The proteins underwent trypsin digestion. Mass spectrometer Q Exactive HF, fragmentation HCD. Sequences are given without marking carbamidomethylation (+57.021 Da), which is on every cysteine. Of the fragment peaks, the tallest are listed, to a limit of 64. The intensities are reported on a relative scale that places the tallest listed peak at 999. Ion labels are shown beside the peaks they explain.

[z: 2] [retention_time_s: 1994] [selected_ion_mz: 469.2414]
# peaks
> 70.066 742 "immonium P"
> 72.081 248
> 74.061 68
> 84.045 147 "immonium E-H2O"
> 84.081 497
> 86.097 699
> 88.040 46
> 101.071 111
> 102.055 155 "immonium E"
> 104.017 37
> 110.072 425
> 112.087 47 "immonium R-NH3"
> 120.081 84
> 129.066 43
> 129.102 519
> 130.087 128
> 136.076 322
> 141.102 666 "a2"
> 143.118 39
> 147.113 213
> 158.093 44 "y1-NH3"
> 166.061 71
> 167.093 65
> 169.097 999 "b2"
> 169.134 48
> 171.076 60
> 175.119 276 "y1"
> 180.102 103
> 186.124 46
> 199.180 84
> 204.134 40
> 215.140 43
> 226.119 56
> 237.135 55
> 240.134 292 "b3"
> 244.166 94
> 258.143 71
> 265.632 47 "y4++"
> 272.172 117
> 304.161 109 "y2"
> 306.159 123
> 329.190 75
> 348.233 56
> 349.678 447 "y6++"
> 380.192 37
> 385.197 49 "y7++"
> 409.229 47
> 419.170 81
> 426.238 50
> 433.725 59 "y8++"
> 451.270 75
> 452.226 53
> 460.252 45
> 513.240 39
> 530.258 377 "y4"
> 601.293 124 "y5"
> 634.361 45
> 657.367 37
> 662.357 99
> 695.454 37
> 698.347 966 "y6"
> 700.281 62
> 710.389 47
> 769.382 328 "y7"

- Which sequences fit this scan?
  APAPAPEER
Posterior probability: 0.99
Other contenders: nothing close

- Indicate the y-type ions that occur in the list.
  y1, y2, y4, y5, y6, y7 and y8.

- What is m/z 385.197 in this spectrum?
  It is y7++ at m/z 385.197: the last 7 residues (APAPEER), charge 2+.

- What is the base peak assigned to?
  m/z 169.097 = b2; the first 2 residues (AP), charge 1+.